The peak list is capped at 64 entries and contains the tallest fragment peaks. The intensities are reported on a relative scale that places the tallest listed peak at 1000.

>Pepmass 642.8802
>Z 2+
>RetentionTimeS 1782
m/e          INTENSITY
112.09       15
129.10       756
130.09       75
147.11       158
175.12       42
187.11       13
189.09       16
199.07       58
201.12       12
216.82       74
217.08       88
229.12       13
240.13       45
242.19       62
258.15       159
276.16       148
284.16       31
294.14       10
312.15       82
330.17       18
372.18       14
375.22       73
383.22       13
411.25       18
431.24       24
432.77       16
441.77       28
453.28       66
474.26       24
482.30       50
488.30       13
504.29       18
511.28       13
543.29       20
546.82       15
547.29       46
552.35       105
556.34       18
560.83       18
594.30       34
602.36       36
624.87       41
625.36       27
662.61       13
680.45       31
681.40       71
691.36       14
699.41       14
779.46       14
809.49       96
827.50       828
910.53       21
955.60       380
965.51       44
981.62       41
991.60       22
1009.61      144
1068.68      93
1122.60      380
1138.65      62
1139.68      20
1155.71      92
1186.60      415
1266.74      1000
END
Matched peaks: [(129.10, "y1-H2O"), (130.09, "y1-NH3"), (147.11, "y1"), (189.09, "a2"), (199.07, "b2-H2O"), (201.12, "int(SI)"), (217.08, "b2"), (229.12, "int(VE)"), (242.19, "int(IK)"), (258.15, "y2-H2O"), (276.16, "y2"), (312.15, "b3-H2O"), (330.17, "b3"), (375.22, "y3"), (453.28, "int(PKNI)"), (488.30, "y4"), (552.35, "int(PKNIV)"), (602.36, "y5"), (681.40, "int(PKNIVE)"), (809.49, "y7-H2O"), (827.50, "y7"), (910.53, "b8"), (955.60, "y8"), (991.60, "b9-H2O"), (1009.61, "b9"), (1068.68, "y9"), (1138.65, "b10"), (1155.71, "y10")]
Sequence: ESIKPKNIVEK, firm, 99%
Theoretical neutral mass: 1283.7449 Da | Explained intensity: 59% | Bond coverage: 9 of 10 | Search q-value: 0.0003 | Neutral mass: 1283.746 Da | Order not shown by the fragments: P5-K6

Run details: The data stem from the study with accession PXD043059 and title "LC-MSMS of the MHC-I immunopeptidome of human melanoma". The sample originates from Homo sapiens. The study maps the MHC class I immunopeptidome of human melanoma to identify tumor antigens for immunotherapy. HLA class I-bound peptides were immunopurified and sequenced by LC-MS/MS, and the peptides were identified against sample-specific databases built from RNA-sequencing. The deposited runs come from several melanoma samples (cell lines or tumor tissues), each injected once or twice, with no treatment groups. Sample details: extract: MHC class I immunoprecipitated peptides. Keep in mind that nobody digested this sample with a protease before measuring it. These spectra were measured on orbitrap.